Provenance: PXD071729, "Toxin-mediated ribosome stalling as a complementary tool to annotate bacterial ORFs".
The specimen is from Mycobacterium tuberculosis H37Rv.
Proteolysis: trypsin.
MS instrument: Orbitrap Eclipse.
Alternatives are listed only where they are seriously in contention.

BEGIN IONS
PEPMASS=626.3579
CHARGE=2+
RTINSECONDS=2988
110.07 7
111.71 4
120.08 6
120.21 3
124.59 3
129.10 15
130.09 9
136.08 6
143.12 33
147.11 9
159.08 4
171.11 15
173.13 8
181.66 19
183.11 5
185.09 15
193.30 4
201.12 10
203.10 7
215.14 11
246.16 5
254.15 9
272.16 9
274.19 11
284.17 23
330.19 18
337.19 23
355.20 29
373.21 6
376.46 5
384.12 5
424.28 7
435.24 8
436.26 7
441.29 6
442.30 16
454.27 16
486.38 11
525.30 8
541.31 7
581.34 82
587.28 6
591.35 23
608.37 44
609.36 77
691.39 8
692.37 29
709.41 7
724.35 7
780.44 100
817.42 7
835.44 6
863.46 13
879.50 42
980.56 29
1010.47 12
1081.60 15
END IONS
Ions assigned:
y1	147.11
y2	284.17
y5	581.34
y6	709.41
y6++	355.20
y7	780.44
y8	879.50
y9	980.56
y10	1081.60
y10++	541.31
b2	171.11
b3	272.16
b4	373.21
y1-H2O	129.10
y1-NH3	130.09
y6-H2O	691.39
y6-NH3	692.37
b3-H2O	254.15
b5-H2O	454.27
b6-H2O	525.30
a2	143.12
internal TV-CO	173.13
internal TV-H2O	183.11
internal PS	185.09
internal TV	201.12
internal TT	203.10
internal LT	215.14
internal PSLH	435.24
Imm-H	110.07
Match: GLTTVAQPSLHK, probability 99%
Chemical formula: C55H94N16O17
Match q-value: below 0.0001
Protein match: HTH-type transcriptional regulator Rv3575c (Rv3575c, P96857)
Neutral mass: 1250.701 Da
Order taken from the database: G1-L2, P8-L10